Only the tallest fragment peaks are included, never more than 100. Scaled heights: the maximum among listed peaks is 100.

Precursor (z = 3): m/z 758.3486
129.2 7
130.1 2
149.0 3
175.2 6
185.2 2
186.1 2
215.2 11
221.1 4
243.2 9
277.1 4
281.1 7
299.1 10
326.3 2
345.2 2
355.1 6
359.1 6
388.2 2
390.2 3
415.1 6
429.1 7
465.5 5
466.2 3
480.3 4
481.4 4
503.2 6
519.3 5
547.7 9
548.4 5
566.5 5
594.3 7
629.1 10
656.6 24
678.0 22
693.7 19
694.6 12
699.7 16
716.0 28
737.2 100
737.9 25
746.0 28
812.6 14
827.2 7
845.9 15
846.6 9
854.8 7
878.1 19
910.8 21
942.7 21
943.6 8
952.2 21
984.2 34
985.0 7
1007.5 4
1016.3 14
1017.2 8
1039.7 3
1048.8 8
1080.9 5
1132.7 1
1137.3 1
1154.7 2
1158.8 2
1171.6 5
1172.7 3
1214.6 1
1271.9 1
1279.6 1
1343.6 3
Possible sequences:
#1 LEM[Oxidation]EMEAARHEHQVM[Oxidation]LMR, probability 60%
#2 LEM[Oxidation]EMEAARHEHQVMLM[Oxidation]R, probability 35%
Too few site-determining ions to place the modification firmly.
From protein: Non-POU domain-containing octamer-binding protein (NONO, Q15233)
Position in protein: 296-313
Precursor neutral mass: 2272.024 Da
Fragment ions for the first candidate: 175.2: y(1); 215.2: a(2); 243.2: b(2); 390.2: b(3); 519.3: b(4); 548.4: y(4)-H2O; 629.1: y(15)+++; 656.6: b(16)+++; 678.0: y(16)+++; 812.6: y(13)++; 845.9: b(14)-NH3++ or b(14)-H2O++; 878.1: y(14)++; 942.7: y(15)++; 984.2: b(16)++; 1016.3: y(16)++; 1214.6: b(10); 1343.6: b(11)

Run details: This one is from Homo sapiens. Digestion protease: trypsin. Which instrument and fragmentation? Orbitrap Fusion and HCD. Fragment tolerance: 0.5 m/z.